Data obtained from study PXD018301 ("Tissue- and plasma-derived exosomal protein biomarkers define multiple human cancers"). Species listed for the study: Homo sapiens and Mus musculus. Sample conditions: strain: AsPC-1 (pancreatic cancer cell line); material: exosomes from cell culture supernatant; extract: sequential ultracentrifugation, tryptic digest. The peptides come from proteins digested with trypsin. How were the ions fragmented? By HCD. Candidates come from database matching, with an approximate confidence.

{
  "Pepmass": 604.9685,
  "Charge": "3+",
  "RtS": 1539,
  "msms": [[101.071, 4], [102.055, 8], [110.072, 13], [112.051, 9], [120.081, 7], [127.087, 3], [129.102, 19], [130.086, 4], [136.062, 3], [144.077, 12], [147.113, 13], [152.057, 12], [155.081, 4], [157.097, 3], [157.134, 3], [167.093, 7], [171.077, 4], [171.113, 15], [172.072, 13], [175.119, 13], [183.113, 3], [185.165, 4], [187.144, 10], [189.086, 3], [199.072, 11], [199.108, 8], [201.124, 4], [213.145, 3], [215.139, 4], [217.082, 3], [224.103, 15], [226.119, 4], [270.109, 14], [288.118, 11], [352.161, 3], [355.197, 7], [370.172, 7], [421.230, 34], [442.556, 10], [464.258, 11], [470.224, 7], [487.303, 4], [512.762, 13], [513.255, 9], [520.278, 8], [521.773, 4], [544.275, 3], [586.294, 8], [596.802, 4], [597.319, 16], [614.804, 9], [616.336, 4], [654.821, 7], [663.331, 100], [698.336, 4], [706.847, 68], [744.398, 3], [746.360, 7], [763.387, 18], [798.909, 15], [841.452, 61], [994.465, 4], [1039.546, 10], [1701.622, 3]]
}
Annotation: 175.119 is y1 +R | 464.258 is y8++ | 521.773 is y9++ +D | 586.294 is y10++ +E | 614.804 is y11++ +G | 663.331 is y12++ +P | 706.847 is y13++ +S | 763.387 is y14++ +L | 798.909 is y15++ +A | 217.082 is b2 +ES | 288.118 is b3 +A | 512.762 is y9-H2O++ | 513.255 is y9-NH3++ | 698.336 is y13-NH3++ | 199.072 is b2-H2O | 270.109 is b3-H2O | 470.224 is b5-H2O | 102.055 is a1 | 189.086 is a2 | 127.087 is int PG-CO | 155.081 is int PG | 183.113 is int LS-H2O | 201.124 is int LS | 226.119 is int PQ | 355.197 is int LSPG | 370.172 is int GPQS | 101.071 is Q immonium
Candidate peptides:
- ESALSPGEDVQRGPQSR [secure, 99%]
Calculated monoisotopic mass: 1811.8762 Da | Matched intensity: 50% | Cleavages seen: 9 of 16 | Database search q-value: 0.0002 | Protein match: Procollagen C-endopeptidase enhancer 1 (Pcolce, Q61398) | Location: 280-296 | Organism: Mus musculus | Precursor neutral mass: 1811.884 Da